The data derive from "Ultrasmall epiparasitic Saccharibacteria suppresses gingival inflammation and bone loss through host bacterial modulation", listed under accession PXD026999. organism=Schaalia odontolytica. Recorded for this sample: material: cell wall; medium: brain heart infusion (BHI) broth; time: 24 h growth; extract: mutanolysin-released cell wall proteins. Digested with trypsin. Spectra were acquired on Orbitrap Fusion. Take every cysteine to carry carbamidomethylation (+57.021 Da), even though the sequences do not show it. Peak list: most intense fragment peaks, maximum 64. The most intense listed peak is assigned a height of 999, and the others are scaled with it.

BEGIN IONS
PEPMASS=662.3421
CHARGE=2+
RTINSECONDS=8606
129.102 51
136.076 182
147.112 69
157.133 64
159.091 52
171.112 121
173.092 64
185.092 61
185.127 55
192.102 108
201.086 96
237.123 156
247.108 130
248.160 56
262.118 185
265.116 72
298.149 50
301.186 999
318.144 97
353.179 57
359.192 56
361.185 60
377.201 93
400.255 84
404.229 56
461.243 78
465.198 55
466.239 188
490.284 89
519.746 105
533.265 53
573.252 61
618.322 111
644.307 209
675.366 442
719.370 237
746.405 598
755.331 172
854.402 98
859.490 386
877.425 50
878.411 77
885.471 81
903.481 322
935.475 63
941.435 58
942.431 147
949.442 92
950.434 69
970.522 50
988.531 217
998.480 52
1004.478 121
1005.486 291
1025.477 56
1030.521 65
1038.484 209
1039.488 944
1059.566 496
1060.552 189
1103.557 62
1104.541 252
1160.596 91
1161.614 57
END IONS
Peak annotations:
y1-H2O+: 129.10
immonium Y: 136.08
y1+: 147.11
a2+: 237.12
b2-H2O+: 247.11
y2+: 248.16
b2+: 265.12
b3-H2O+: 318.14
y3-H2O+: 359.19
y3+: 377.20
b4+: 465.20
y4+: 490.28
y6+: 675.37
y7+: 746.41
y8+: 859.49
y9-H2O+: 970.52
y9+: 988.53
y10+: 1059.57
y11+: 1160.60
Peptide matches:
1. YTAELAGQIETK | near certain, 99%
Modified residues: none; Precursor mass error: -1.6 ppm; Intensity explained: 34%; Bond coverage: 10 of 11; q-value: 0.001; From protein: Leucine--tRNA ligase (leuS, A0A2I1I0P5); Protein positions: 13-24; Species: Schaalia odontolytica; Measured neutral mass: 1322.670 Da; Order taken from the database: G7-Q8